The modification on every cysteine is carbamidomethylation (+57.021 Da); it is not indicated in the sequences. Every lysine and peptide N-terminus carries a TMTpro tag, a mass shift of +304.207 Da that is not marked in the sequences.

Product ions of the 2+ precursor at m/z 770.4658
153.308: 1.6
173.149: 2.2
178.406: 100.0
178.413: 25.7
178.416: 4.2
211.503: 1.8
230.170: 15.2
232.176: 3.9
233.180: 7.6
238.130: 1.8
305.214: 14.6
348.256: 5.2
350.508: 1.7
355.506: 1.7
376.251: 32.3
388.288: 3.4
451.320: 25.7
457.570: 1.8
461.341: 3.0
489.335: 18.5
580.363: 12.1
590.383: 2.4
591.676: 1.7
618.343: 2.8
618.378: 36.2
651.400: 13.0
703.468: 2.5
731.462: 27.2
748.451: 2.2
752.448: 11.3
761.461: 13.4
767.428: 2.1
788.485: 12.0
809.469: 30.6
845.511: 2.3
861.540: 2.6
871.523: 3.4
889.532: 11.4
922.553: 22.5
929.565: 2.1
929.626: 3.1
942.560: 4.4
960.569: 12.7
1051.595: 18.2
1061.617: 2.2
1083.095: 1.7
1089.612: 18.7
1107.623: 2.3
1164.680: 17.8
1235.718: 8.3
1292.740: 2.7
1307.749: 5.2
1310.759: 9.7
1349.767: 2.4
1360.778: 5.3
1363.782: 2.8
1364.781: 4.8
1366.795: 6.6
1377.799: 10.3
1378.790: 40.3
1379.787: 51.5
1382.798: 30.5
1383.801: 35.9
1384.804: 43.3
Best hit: ALELGTAEK
Estimated confidence: 99%
PTMs: only the fixed ones | Calculated mass: 1538.9165 Da | Error: +0.4 ppm | Matched intensity: 45% | Bond coverage: 8 of 8 | Termini: one end was not made by the enzyme | Residues whose order the peaks leave open: none
Matched peaks: 305.214: cleaved tag; 348.256: a1; 376.251: b1; 451.320: y1; 461.341: a2; 489.335: b2; 580.363: y2; 590.383: a3; 618.378: b3; 651.400: y3; 703.468: a4; 731.462: b4; 752.448: y4; 761.461: precursor-H2O^2; 788.485: b5; 809.469: y5; 861.540: a6; 871.523: b6-H2O; 889.532: b6; 922.553: y6; 942.560: b7-H2O; 960.569: b7; 1051.595: y7; 1061.617: a8; 1089.612: b8; 1164.680: y8

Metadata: The sample was prepared from Homo sapiens. Experimental condition: strain: HCT116; material: cell lysate; extract: soluble fraction after 48-58 °C heat gradient; multiplexed treatments: water control, O-acetyl-ADP-ribose, ADP-ribose, nicotinamide, NAD, AMP (1 mM each). Digestion protease: trypsin. Peptides were fragmented with HCD and the spectra were recorded on Orbitrap Fusion Lumos.